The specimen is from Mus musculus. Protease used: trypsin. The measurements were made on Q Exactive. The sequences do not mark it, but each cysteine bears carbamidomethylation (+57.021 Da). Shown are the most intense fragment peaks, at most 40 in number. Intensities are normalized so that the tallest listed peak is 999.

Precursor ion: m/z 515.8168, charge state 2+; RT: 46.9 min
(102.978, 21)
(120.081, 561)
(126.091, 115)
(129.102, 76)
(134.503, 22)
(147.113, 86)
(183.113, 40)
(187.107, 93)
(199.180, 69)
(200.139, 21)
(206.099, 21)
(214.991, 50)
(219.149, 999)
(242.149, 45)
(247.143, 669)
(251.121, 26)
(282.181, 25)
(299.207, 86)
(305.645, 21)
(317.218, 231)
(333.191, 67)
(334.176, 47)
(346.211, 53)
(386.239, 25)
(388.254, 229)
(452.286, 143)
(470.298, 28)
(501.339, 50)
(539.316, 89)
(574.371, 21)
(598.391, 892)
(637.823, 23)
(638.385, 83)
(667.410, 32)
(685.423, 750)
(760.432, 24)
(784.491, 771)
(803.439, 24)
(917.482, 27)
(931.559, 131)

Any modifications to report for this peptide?
Yes, this peptide carries acetylation on K8.

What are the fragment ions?
120.081 (immonium F) | 126.091 (immonium K(ac)-NH3) | 129.102 (y1-H2O) | 147.113 (y1) | 187.107 (internal-VS) | 219.149 (a2) | 242.149 (internal-AK(+42.01)) | 247.143 (b2) | 282.181 (internal-PLA) | 299.207 (y2-H2O) | 317.218 (y2) | 334.176 (internal-FVS) | 346.211 (b3) | 388.254 (y3) | 452.286 (internal-PLAK(+42.01)) | 501.339 (y4) | 598.391 (y5) | 667.410 (y6-H2O) | 685.423 (y6) | 784.491 (y7) | 931.559 (y8)

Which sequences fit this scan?
1) VFVSPLAK(+42.01)K (secure)